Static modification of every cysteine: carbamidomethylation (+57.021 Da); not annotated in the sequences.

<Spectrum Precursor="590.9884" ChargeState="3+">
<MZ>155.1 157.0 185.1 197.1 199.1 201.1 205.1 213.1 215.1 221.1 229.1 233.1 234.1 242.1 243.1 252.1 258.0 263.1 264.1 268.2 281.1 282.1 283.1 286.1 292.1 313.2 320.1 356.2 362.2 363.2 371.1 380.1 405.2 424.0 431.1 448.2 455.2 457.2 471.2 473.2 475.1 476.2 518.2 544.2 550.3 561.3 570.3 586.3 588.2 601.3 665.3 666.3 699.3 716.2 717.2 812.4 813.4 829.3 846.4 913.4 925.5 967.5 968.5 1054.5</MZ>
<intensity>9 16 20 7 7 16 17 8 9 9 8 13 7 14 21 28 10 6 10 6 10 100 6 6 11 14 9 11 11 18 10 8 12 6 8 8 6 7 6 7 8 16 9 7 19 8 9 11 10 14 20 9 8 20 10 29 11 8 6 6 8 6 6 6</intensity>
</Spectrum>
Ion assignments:
155.1 y1+
252.1 y2+
380.1 y3+
550.3 y5+
665.3 y6+
812.4 y7+
925.5 y8+
1054.5 y9+
221.1 b2+
292.1 b3+
405.2 b4+
476.2 b5+
846.4 b8+
362.2 y3-H2O+
363.2 y3-NH3+
699.3 b7-H2O+
471.2 b9-H2O++
264.1 a3+
448.2 a5+
561.3 a6+
666.3 y6+ M+1
813.4 y7+ M+1
Assignment: YGALALQEIFDGIQPK[Label:13C(6)15N(2)]
Match confidence: almost certain
Also possible: none close
Elemental formula: C76[13C]6H127N17[15N]2O24
Calculated monoisotopic mass: 1769.9443 Da
Precursor error: -0.5 ppm
Backbone bonds with an ion: 12 of 15
Organism: Homo sapiens
Measured neutral mass: 1769.943 Da

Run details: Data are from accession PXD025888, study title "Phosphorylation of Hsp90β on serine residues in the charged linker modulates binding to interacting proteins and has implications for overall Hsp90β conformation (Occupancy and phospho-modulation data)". Sampled organism(s): Homo sapiens. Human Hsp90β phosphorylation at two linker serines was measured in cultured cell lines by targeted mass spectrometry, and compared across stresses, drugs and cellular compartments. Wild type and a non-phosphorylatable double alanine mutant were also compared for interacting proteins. Measurements were performed with Orbitrap Fusion as the instrument. Low-resolution MS/MS; allow 0.5 m/z on fragment masses.